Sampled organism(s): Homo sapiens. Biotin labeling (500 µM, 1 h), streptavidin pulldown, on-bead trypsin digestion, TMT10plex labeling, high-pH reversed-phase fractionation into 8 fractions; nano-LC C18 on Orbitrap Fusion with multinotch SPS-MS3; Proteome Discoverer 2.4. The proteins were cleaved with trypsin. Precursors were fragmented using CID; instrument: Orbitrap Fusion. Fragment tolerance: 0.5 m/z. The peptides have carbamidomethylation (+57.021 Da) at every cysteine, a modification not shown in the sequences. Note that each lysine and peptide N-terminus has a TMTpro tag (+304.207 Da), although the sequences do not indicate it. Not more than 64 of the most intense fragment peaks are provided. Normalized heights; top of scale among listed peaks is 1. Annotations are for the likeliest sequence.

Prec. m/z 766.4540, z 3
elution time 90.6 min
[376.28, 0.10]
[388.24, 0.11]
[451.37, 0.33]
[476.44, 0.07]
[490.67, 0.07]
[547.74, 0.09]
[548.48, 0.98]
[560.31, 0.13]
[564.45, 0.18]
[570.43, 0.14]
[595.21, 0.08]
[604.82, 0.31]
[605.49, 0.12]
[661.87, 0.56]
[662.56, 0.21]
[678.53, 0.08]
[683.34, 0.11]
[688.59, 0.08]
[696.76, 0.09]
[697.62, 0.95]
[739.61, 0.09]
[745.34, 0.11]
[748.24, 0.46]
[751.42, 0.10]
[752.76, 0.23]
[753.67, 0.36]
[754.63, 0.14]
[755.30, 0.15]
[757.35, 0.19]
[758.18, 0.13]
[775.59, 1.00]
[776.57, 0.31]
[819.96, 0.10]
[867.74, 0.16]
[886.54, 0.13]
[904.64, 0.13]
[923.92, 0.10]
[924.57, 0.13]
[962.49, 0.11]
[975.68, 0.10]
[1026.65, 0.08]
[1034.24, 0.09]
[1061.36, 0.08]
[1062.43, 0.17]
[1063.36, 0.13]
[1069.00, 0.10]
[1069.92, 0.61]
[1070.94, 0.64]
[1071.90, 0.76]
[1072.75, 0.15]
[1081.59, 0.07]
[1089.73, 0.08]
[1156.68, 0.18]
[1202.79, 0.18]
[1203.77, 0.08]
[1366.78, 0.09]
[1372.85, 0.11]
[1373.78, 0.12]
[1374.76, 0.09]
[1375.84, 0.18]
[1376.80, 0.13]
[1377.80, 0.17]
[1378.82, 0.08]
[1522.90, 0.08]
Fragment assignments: {"y1": 451.37, "b3 2+": 490.67, "b4 2+": 548.48, "y2": 564.45, "b5 2+": 604.82, "b6 2+": 661.87, "y3": 678.53, "b7-H2O 2+": 688.59, "b7 2+": 697.62, "y4": 775.59, "y4 isotope": 776.57, "b10 2+": 867.74, "y5-H2O": 886.54, "y5": 904.64, "b11 2+": 923.92, "y6": 975.68, "y7": 1089.73, "y8": 1202.79, "y8 isotope": 1203.77, "b7-H2O": 1375.84, "b7-H2O isotope": 1376.80, "b8": 1522.90}
Interpretation: KENDLNAEPNLK (99%)
Modifications: only the fixed ones; Chemical formula: C82[13C]21H172N20[15N]6O31; Monoisotopic mass: 2296.3208 Da; Intensity explained: 46%; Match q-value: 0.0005; From protein: Biorientation of chromosomes in cell division protein 1-like 1 (BOD1L1, Q8NFC6); Taxon: Homo sapiens